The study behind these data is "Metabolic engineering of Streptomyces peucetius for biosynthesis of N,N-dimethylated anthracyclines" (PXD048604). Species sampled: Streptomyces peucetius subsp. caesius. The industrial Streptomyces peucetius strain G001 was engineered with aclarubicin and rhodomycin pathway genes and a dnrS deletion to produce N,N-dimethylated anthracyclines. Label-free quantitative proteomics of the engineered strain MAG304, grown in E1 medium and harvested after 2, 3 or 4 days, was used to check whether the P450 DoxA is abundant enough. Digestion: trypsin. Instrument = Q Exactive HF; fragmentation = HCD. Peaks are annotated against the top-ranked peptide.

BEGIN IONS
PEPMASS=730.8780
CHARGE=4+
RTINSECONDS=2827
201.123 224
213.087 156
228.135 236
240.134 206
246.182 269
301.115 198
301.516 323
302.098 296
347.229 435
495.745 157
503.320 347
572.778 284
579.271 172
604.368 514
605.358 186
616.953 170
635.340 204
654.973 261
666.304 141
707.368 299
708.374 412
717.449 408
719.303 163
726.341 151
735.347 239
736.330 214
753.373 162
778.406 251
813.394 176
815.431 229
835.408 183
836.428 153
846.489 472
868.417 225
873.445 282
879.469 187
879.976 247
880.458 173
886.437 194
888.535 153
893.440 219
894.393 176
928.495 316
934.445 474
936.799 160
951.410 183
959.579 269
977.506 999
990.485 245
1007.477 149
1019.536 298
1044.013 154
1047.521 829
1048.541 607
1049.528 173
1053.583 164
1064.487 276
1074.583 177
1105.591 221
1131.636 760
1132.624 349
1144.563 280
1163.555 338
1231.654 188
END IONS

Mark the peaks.
int VT	201.123
b2+	228.135
y2+	246.182
y3+	347.229
y5+	503.320
y6+	604.368
y13++	708.374
y7+	717.449
b8-NH3+	719.303
b21+++	735.347
b8+	736.330
b15++	753.373
y15++	815.431
b9+	835.408
y8+	846.489
y16++	879.469
y16++ M+1	879.976
b17-H2O++	886.437
y9+	959.579
y18-NH3++	977.506
b11+	1064.487
y10+	1074.583
y11+	1131.636
b12+	1163.555

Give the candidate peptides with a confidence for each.
INGGHGEAVDNVKVDFHGDLELTGVTVK
How sure: confident
Could also be: none

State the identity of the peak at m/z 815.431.
Ion y15++ is the peak at m/z 815.431: the last 15 residues (VDFHGDLELTGVTVK), charge 2+.

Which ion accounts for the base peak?
For m/z 977.506, the assignment is y18-NH3++: the last 18 residues (NVKVDFHGDLELTGVTVK), charge 2+ after loss of ammonia.

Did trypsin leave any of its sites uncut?
1 missed, following K13.